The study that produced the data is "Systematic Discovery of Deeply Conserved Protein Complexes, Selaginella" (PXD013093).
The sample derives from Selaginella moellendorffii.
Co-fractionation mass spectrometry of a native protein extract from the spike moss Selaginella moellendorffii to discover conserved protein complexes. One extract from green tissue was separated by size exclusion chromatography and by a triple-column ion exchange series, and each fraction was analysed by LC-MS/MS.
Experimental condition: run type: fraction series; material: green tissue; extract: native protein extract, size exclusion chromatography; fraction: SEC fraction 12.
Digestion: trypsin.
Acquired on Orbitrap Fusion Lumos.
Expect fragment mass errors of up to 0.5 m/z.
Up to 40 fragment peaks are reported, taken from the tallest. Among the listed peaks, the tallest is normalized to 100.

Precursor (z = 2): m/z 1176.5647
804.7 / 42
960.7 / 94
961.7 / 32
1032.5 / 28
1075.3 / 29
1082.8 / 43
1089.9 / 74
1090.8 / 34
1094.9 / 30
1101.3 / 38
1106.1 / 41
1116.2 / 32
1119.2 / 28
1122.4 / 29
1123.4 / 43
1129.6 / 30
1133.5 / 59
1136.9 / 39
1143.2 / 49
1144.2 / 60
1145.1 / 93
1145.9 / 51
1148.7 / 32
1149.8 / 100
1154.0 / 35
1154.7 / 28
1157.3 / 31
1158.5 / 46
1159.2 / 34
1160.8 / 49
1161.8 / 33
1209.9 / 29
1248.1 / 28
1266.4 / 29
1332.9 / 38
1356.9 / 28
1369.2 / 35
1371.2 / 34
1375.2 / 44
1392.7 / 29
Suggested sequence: VATESNM[Oxidation]AAETATVGVWIDAGSR
Probability correct: 60%
Neutral mass: 2351.115 Da
Fragment assignments: {"y7": 804.7, "y9": 960.7, "y9+i": 961.7, "y11": 1160.8, "y11+i": 1161.8, "y13": 1332.9, "b14": 1392.7}